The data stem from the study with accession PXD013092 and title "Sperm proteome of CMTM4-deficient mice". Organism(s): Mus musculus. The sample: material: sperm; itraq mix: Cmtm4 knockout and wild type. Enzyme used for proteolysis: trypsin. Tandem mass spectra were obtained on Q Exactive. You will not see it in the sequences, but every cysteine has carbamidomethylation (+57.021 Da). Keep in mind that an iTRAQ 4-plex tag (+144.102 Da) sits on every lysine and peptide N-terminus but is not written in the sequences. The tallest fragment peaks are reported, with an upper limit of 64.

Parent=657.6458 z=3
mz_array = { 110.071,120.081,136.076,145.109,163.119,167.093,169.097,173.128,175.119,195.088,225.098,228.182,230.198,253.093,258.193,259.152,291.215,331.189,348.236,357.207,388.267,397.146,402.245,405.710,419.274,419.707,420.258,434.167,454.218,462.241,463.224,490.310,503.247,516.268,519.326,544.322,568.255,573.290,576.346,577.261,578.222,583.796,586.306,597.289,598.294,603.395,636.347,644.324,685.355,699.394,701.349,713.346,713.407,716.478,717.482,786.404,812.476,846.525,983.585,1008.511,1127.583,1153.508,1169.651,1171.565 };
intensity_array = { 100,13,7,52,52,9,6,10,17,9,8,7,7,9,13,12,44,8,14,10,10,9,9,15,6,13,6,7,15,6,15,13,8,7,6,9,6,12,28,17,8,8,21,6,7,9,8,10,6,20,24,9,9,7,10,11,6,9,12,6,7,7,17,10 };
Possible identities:
1) NWAGAGHSLQQVSGHDY: high, 99%
PTMs: only the fixed ones; Calculated monoisotopic mass: 1969.9153 Da; Precursor error: +0.2 ppm; Explained intensity: 34%; From protein: Sperm microtubule associated protein 1 (Spmap1, Q9DAQ5); Measured neutral mass: 1969.916 Da; Order not fixed by the main ion series: W2-A3, L9-Q10, Q11-V12, S13-G14, H15-Y17
Explained peaks:
- imm. H, 110.07
- tag ion, 145.11
- b6+, 701.35
- b8++, 463.22
- b8-H2O++, 454.22
- b7++, 419.71
- b4+, 573.29
- b1+, 259.15
- b5+, 644.32
- internal-SGHD, 397.15
- b10++, 583.80
- y5+, 578.22
- b3+, 516.27
- y3+, 434.17
- imm. Y, 136.08